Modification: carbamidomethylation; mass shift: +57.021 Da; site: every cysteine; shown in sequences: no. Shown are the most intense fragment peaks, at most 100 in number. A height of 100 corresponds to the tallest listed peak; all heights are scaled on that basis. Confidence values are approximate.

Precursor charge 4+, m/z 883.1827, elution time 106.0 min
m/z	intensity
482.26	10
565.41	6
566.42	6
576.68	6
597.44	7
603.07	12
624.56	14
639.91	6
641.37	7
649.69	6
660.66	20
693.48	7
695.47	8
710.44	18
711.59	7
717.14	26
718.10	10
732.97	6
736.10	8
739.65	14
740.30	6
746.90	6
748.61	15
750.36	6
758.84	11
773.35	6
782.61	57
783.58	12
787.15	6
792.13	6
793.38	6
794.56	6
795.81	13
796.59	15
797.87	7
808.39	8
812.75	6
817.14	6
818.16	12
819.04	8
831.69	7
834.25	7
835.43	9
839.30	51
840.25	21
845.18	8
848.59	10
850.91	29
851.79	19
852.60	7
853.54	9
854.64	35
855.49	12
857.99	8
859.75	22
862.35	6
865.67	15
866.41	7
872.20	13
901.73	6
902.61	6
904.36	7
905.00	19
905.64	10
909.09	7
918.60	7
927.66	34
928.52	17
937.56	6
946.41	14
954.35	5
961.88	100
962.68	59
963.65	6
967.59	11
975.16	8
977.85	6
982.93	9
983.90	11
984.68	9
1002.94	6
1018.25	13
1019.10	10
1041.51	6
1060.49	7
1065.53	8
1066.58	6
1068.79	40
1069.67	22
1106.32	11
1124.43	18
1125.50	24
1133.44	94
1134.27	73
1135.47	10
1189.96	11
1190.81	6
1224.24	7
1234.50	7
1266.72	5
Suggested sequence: AAS[Phospho]QQEIEQSIETLNMLMLDLEPASAAAPLHK
Conf.: 0.95
Mods: phosphorylation on S3 | Calculated monoisotopic mass: 3528.6881 Da | Precursor mass error: +3.8 ppm | Share of listed intensity explained: 37% | Cleavages seen: 14 of 31 | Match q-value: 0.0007 | Species: Mus musculus
Fragment assignments: y18²⁺ (961.88), y21²⁺ (1133.44), y15²⁺ (782.61), y16²⁺ or b8-H3PO4 (839.30), y20²⁺ (1068.79), b16²⁺ (927.66), y14²⁺ (717.14), b7-H3PO4 (710.44), y9 (865.67), y19²⁺ (1018.25), y12²⁺ (603.07), y22²⁺ (1189.96), b9-H3PO4 (967.59), b17²⁺ (983.90), b19²⁺ (1106.32), b7 (808.39), b9 (1065.53), b7-H3PO4 M+1 (711.59), b9 M+1 (1066.58), y5 (565.41)

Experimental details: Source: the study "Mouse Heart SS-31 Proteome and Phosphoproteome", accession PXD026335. In terms of species, the sample is from Mus musculus. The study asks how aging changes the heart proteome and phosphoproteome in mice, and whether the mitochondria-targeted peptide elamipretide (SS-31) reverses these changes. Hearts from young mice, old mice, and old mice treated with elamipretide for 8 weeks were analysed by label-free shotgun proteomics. Sample conditions: material: heart; extract: phosphopeptide enrichment (Fe-IMAC); method: LTQ Orbitrap Velos, CID ion trap MS/MS. For digestion, trypsin was used. For these spectra the fragmentation method was CID. Fragment masses are of low resolution, good to about 0.5 m/z.